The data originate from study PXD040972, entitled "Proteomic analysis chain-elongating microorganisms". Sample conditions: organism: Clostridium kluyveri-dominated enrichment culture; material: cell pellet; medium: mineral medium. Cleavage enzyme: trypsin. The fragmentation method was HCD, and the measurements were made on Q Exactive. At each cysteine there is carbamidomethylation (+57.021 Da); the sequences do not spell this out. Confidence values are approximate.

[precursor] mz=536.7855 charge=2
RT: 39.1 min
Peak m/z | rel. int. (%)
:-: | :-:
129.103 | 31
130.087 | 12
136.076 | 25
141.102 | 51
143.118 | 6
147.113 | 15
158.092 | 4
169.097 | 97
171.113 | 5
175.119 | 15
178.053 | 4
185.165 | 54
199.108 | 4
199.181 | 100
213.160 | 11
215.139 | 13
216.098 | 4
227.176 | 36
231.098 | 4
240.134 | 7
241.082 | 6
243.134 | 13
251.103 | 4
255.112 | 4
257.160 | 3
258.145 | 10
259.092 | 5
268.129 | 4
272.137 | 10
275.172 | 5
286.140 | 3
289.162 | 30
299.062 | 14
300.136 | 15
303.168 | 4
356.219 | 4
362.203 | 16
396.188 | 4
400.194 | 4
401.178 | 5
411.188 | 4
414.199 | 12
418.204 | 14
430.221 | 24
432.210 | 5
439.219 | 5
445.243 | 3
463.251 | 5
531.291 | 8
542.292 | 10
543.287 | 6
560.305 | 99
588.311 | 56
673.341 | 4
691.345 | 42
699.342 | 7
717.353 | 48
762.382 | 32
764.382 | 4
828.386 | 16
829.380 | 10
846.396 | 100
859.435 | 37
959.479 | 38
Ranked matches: {"ILEEGLENR": "firm, 99%"}
Mods: none | Calculated mass: 1071.5560 Da | Matched intensity: 45% | Bond coverage: 8 of 8 | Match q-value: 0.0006 | Stretches of unproven order: none
Interpreted peaks:
  143.118 int. GL-28
  158.092 y(1)-17
  171.113 int. GL
  175.119 y(1)
  199.181 a(2)
  215.139 int. LE-28
  227.176 b(2)
  231.098 int. EE-28
  241.082 int. EE-18
  243.134 int. LE
  259.092 int. EE
  272.137 y(2)-17
  289.162 y(2)
  356.219 b(3)
  400.194 y(3)-18
  401.178 y(3)-17
  414.199 int. GLEN
  418.204 y(3)
  531.291 y(4)
  588.311 y(5)
  699.342 y(6)-18
  717.353 y(6)
  828.386 y(7)-18
  846.396 y(7)
  959.479 y(8)